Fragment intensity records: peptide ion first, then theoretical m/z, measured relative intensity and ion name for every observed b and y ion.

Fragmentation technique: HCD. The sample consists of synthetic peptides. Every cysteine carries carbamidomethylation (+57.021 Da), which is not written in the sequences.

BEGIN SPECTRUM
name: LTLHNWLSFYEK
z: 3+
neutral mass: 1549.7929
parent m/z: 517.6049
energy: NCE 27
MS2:
673.319 ... 999 y5
719.362 ... 559 y11^2
668.838 ... 360 y10^2
612.296 ... 330 y9^2
765.404 ... 320 b6
439.219 ... 200 y3
586.287 ... 180 y4
786.403 ... 170 y6
215.139 ... 120 b2
383.206 ... 120 b6^2
1086.526 ... 120 y8
147.113 ... 70 y1
276.155 ... 70 y2
579.325 ... 60 b5
972.483 ... 50 y7
337.163 ... 40 y5^2
878.488 ... 30 b7
293.647 ... 20 y4^2
439.748 ... 20 b7^2
465.282 ... 20 b4
483.264 ... 20 b8^2
965.520 ... 10 b8
1223.584 ... 10 y9
END SPECTRUM

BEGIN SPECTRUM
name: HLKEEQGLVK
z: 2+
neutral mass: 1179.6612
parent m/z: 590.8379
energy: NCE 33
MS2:
251.150 ... 999 b2
930.525 ... 769 y8
147.113 ... 280 y1
802.430 ... 230 y7
1043.609 ... 220 y9
246.181 ... 210 y2
935.495 ... 160 b8
468.251 ... 120 b8^2
1034.563 ... 120 b9
522.308 ... 100 y9^2
673.388 ... 70 y6
416.287 ... 60 y4
517.785 ... 60 b9^2
544.345 ... 60 y5
637.330 ... 50 b5
465.766 ... 40 y8^2
765.389 ... 40 b6
822.410 ... 40 b7
359.265 ... 30 y3
379.245 ... 30 b3
411.709 ... 20 b7^2
508.288 ... 20 b4
383.198 ... 10 b6^2
END SPECTRUM

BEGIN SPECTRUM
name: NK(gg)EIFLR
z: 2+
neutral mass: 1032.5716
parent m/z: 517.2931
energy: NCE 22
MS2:
677.398 ... 999 y5
460.272 ... 719 y6^2
357.188 ... 470 b2
435.271 ... 380 y3
548.355 ... 350 y4
599.315 ... 180 b4
486.231 ... 160 b3
175.119 ... 150 y1
288.203 ... 110 y2
859.467 ... 90 b6
746.383 ... 40 b5
919.536 ... 30 y6
END SPECTRUM

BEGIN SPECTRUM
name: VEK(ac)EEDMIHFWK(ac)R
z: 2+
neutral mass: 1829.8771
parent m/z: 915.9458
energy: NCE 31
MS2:
815.431 ... 999 y5
678.372 ... 559 y4
801.890 ... 450 y11^2
1303.625 ... 400 y9
1432.668 ... 400 y10
531.304 ... 340 y3
928.515 ... 310 y6
1059.556 ... 300 y7
1174.583 ... 290 y8
399.224 ... 270 b3
772.336 ... 170 b6
175.119 ... 140 y1
345.224 ... 140 y2
866.412 ... 140 y12^2
1153.519 ... 140 b9
528.266 ... 90 b4
229.118 ... 60 b2
1602.773 ... 60 y11
1300.588 ... 50 b10
903.376 ... 40 b7
1016.461 ... 40 b8
END SPECTRUM

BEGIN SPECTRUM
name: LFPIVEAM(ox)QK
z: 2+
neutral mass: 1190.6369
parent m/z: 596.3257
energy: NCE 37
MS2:
721.355 ... 999 y6
622.286 ... 360 y5
493.244 ... 310 y4
834.439 ... 290 y7
770.445 ... 220 b7
931.492 ... 210 y8
466.250 ... 190 y8^2
422.207 ... 170 y3
261.160 ... 130 b2
275.171 ... 130 y2
358.213 ... 120 b3
147.113 ... 40 y1
END SPECTRUM

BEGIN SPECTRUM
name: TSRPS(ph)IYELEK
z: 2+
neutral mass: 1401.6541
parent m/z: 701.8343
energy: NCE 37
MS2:
147.113 ... 999 y1
345.188 ... 649 b3
276.155 ... 569 y2
1014.429 ... 450 b8
389.239 ... 380 y3
885.387 ... 220 b7
1127.513 ... 130 b9
518.282 ... 120 y4
681.345 ... 100 y5
189.087 ... 60 b2
1256.556 ... 60 b10
END SPECTRUM

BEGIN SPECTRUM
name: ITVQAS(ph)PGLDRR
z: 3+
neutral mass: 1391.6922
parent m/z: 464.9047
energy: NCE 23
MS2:
589.788 ... 999 y10^2
640.311 ... 919 y11^2
215.139 ... 350 b2
357.206 ... 200 y6^2
540.253 ... 110 y9^2
476.224 ... 100 y8^2
331.220 ... 90 y2
713.405 ... 90 y6
440.705 ... 60 y7^2
166.114 ... 30 y2^2
442.266 ... 20 b4
175.119 ... 10 y1
END SPECTRUM

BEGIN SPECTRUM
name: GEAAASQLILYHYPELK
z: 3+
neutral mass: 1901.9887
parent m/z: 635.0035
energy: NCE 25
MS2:
858.970 ... 999 y15^2
787.932 ... 858 y13^2
823.451 ... 658 y14^2
752.414 ... 541 y12^2
187.071 ... 529 b2
258.108 ... 364 b3
260.197 ... 129 y2
147.113 ... 106 y1
1062.562 ... 106 y8
329.146 ... 82 b4
786.414 ... 82 y6
949.478 ... 82 y7
1175.646 ... 82 y9
486.292 ... 71 y4
644.869 ... 71 y10^2
400.183 ... 47 b5
531.785 ... 47 y8^2
649.356 ... 47 y5
923.491 ... 47 y16^2
708.898 ... 35 y11^2
END SPECTRUM

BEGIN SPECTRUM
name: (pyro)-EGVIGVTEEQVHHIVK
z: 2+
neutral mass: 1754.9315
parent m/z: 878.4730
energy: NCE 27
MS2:
438.235 ... 999 b5
1219.643 ... 919 y10
688.370 ... 589 y12^2
537.303 ... 290 b6
1375.733 ... 290 y12
381.213 ... 280 b4
744.912 ... 280 y13^2
805.420 ... 280 b15^2
496.324 ... 260 y4
633.383 ... 260 y5
1118.595 ... 260 y9
610.325 ... 240 y10^2
246.181 ... 200 y2
989.553 ... 180 y8
659.859 ... 140 y11^2
755.886 ... 140 b14^2
147.113 ... 120 y1
860.510 ... 120 y7
1397.681 ... 120 b13
359.265 ... 110 y3
1260.622 ... 110 b12
638.351 ... 90 b7
732.452 ... 90 y6
1318.711 ... 90 y11
1510.765 ... 70 b14
699.344 ... 60 b13^2
1123.563 ... 50 b11
END SPECTRUM

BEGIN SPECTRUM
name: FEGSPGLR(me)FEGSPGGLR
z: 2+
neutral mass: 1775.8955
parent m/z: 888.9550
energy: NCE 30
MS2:
750.900 ... 999 y15^2
175.119 ... 350 y1
643.352 ... 340 y7
919.463 ... 320 y9
499.299 ... 220 y5
678.873 ... 220 y13^2
1134.558 ... 160 b10
1278.611 ... 140 b12
858.447 ... 90 b8
277.118 ... 70 b2
334.140 ... 70 b3
772.395 ... 70 y8
586.331 ... 60 y6
722.389 ... 60 y14^2
1489.707 ... 60 b15
END SPECTRUM

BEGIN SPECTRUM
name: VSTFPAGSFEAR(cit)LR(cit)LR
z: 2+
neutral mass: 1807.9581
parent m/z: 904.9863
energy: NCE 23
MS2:
687.878 ... 999 y12^2
1374.749 ... 589 y12
761.412 ... 230 y13^2
1206.659 ... 130 y10
435.224 ... 120 b4
288.155 ... 80 b3
558.372 ... 80 y4
1062.605 ... 80 y8
445.288 ... 70 y3
786.494 ... 70 y6
811.936 ... 70 y14^2
1149.637 ... 70 y9
288.203 ... 60 y2
915.537 ... 60 y7
1277.696 ... 50 y11
175.119 ... 40 y1
603.314 ... 40 b6
715.457 ... 40 y5
855.452 ... 30 y15^2
187.108 ... 20 b2
532.277 ... 20 b5
660.335 ... 20 b7
747.367 ... 20 b8
1023.478 ... 20 b10
1094.515 ... 20 b11
1251.600 ... 20 b12
1364.684 ... 20 b13
1521.817 ... 20 y13
END SPECTRUM

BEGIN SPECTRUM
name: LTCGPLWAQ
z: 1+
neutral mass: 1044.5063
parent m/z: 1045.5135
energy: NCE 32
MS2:
899.444 ... 999 b8
828.407 ... 966 b7
642.328 ... 753 b6
404.193 ... 737 y3
529.244 ... 590 b5
147.076 ... 573 y1
671.351 ... 508 y6
432.191 ... 491 b4
831.382 ... 328 y7
218.114 ... 164 y2
END SPECTRUM